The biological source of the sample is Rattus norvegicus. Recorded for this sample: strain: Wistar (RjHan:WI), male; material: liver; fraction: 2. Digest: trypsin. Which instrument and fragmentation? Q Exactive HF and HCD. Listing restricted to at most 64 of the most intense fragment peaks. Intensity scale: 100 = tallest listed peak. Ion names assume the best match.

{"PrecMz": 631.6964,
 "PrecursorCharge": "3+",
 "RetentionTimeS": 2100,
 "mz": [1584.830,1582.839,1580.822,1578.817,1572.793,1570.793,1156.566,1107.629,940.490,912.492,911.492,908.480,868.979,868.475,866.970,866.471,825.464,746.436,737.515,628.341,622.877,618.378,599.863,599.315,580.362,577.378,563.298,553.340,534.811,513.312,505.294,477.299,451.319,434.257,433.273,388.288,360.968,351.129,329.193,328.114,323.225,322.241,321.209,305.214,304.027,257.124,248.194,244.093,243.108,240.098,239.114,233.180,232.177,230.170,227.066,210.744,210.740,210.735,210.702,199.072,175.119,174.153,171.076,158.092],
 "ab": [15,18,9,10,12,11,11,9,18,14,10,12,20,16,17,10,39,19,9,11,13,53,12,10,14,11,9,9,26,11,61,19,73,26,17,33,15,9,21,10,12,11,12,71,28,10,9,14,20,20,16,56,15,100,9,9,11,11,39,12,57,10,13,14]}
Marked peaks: {"y1 +K(tmtpro)": 451.319, "y2 +E": 580.362, "y5 +GST": 825.464, "y6 +D": 940.490, "y8 +TD": 1156.566, "b1 +(tmtpro)-K(tmtpro)": 737.515, "b3^2 +TD": 477.299, "b4^2 +D": 534.811, "b5-18": 1107.629, "whole tag": 305.214}
Candidate: (tmtpro)-K(tmtpro)TDDGSTEK(tmtpro) (0.99)
Modifications: a TMTpro tag on the N-terminus, a TMTpro tag on K1 and a TMTpro tag on K9
Chemical formula: C62[13C]21H140N14[15N]6O28
Theoretical neutral mass: 1892.0673 Da
Mass error: +0.1 ppm
Bond coverage: 5 of 8
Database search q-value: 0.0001
Residues whose order the peaks leave open: T2-D3, G5-T7